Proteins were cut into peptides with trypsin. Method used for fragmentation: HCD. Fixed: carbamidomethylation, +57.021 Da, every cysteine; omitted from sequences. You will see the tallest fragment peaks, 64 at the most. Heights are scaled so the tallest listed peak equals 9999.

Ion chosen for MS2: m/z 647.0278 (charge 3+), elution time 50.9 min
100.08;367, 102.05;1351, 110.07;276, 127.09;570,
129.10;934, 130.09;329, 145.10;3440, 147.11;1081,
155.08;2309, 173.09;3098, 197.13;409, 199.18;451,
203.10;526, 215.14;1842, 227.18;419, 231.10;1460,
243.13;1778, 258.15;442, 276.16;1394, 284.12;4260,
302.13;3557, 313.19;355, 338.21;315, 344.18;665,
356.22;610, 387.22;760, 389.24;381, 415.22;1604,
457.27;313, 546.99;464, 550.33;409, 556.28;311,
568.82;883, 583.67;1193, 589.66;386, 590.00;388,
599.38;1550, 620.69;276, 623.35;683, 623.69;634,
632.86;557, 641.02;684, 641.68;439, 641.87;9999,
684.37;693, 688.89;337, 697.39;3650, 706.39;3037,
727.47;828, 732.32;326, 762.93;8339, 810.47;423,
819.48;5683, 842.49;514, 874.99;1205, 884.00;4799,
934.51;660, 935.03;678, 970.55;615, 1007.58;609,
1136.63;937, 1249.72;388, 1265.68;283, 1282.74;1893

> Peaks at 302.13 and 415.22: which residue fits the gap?
Subtraction gives 113.09, which matches the residue mass of leucine or isoleucine (L/I) (113.08).

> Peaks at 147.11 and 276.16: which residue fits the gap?
The spacing of 129.05 matches glutamate (E), whose residue mass is 129.04.

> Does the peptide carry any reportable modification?
No, none.

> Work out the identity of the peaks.
y1 = 147.11; y2 = 276.16; y3 = 389.24; y5 = 599.38; y6 = 727.47; y7 = 842.49; y8 = 970.55; y11 = 1282.74; y11²⁺ = 641.87; y12²⁺ = 706.39; y13²⁺ = 762.93; y14²⁺ = 819.48; y15²⁺ = 884.00; y16²⁺ = 934.51; y16³⁺ = 623.35; b2 = 173.09; b3 = 302.13; b4 = 415.22; y1-H2O = 129.10; y1-NH3 = 130.09; y2-H2O = 258.15; y11-H2O²⁺ = 632.86; y12-H2O²⁺ = 697.39; y14-H2O²⁺ = 810.47; y15-H2O²⁺ = 874.99; b2-H2O = 155.08; b3-H2O = 284.12; a2 = 145.10; a4 = 387.22; p-H2O³⁺ = 641.02; II-CO internal = 199.18; TE-CO internal = 203.10; EI-CO internal = 215.14; II internal = 227.18; TE internal = 231.10; EI internal = 243.13; PSK internal = 313.19; EII-H2O internal = 338.21; TEI internal = 344.18; EII internal = 356.22; TEII internal = 457.27; PSKQDK internal = 684.37; imm(E) = 102.05

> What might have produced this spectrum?
1. ATEIIEPSKQDKPLIEK (prob. 99%)